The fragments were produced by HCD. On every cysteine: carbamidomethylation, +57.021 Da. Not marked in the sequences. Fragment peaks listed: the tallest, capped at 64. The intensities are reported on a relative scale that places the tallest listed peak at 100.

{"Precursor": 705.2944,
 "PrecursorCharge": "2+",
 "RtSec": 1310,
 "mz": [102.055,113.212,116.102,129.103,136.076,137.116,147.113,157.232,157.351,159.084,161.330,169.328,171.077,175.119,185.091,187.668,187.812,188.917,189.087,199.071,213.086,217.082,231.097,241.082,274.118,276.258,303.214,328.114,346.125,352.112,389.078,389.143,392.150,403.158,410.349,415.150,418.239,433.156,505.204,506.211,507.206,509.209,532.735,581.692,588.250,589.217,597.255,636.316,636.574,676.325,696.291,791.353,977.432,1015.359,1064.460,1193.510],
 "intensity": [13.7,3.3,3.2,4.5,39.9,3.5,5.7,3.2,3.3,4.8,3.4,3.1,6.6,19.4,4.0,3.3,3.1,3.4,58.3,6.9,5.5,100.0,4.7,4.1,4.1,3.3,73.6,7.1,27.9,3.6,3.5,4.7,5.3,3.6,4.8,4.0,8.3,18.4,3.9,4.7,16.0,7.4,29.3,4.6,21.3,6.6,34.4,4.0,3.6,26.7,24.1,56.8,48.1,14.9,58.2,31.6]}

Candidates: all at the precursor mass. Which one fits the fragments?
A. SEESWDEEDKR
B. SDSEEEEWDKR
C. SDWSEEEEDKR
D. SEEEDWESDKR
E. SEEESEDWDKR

A, which is SEESWDEEDKR. Matching b and y ions: 13 for A, 3 for B, 5 for C, 9 for D and 9 for E.

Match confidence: 0.99
Fragment annotation:
| m/z | ion |
|---|---|
| 217.082 | b2 |
| 303.214 | y2 |
| 189.087 | a2 |
| 1064.460 | y8 |
| 791.353 | y6 |
| 977.432 | y7 |
| 597.255 | y9^2 |
| 1193.510 | y9 |
| 532.735 | y8^2 |
| 346.125 | b3 |
| 676.325 | y5 |
| 696.291 | precursor-H2O^2 |
| 588.250 | y9-H2O^2 |
| 175.119 | y1 |
| 433.156 | b4 |
| 102.055 | imm(E) |
| 418.239 | y3 |
| 328.114 | b3-H2O |
| 199.071 | b2-H2O |
| 389.143 | internal SWD |
| 274.118 | internal SW |
| 415.150 | b4-H2O |
| 403.158 | internal ESW |